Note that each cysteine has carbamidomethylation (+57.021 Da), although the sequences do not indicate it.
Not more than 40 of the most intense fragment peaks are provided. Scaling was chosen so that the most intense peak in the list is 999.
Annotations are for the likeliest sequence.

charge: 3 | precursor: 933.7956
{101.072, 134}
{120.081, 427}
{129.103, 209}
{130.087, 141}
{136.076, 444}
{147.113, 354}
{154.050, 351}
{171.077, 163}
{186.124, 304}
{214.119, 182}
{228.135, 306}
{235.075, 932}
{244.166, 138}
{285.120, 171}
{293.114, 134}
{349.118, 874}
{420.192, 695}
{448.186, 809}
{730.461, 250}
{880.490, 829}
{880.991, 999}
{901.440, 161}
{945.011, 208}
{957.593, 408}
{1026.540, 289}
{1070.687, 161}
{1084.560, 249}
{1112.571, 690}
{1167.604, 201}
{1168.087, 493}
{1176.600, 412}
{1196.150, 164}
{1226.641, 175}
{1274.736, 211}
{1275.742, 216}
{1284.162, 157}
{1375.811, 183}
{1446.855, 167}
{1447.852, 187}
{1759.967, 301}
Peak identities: 147.113 y1; 730.461 y6; 957.593 y8; 1375.811 y12; 1446.855 y13; 1759.967 y16; 880.490 y16(2+); 945.011 y17(2+); 1026.540 y18(2+); 1112.571 y20(2+); 1176.600 y21(2+); 235.075 b2; 349.118 b3; 448.186 b4; 129.103 y1-H2O; 130.087 y1-NH3; 1167.604 y21-H2O(2+); 1168.087 y21-NH3(2+); 171.077 b2-CH4SO; 285.120 b3-CH4SO; 420.192 a4; 186.124 int(NV-CO); 214.119 int(NV); 228.135 int(VQ); 293.114 int(YE); 101.072 immonium Q; 120.081 immonium F; 136.076 immonium Y; 880.991 y16(2+) isotope; 1447.852 y13 isotope
ID: SM(+15.99)NVQGDYEPTDATGFININSLRLK
Posterior probability: 0.99
Precursor error: +3.7 ppm
Matched intensity: 86%
Neutral mass: 2798.365 Da

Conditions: The sample was obtained from Homo sapiens. Sample details: method: Q Exactive, LC-MS/MS. The technique used to fragment the peptides was HCD.